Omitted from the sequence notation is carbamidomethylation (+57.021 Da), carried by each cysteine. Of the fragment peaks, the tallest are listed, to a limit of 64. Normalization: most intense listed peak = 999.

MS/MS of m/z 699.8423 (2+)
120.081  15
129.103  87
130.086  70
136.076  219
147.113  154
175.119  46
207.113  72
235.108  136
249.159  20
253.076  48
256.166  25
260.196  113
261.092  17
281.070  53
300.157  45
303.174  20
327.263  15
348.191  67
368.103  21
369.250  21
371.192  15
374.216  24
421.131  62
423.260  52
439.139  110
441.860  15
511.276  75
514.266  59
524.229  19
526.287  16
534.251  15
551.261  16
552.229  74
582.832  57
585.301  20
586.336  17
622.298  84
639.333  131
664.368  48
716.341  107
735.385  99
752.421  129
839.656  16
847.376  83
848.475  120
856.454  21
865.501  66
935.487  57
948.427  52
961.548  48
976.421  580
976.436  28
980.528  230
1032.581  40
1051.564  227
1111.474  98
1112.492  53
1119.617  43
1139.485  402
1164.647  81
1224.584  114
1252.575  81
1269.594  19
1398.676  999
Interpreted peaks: 129.103 -> y1-H2O; 130.086 -> y1-NH3; 136.076 -> imm Y; 147.113 -> y1; 260.196 -> y2; 423.260 -> y3; 514.266 -> b4; 585.301 -> b5; 716.341 -> b6; 847.376 -> b7; 948.427 -> a8; 976.421 -> b8; 1111.474 -> y9-H2O; 1139.485 -> b9; 1224.584 -> a10; 1252.575 -> b10; 1398.676 -> precursor
Top hit: LREDAMMEYLK (0.99)
Mods: none | Monoisotopic mass: 1397.6683 Da | Backbone bonds with an ion: 7 of 10 | Neutral mass: 1397.670 Da | Termini: one end was not made by the enzyme

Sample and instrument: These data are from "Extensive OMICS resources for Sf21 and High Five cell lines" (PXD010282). The study covers Spodoptera frugiperda and Trichoplusia ni. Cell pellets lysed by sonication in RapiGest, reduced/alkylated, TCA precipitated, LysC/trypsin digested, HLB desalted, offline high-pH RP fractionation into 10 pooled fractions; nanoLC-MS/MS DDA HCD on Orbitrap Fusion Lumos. For digestion, trypsin was used. Where isotope peaks gave a fragment's charge, it was converted to its singly charged m/z.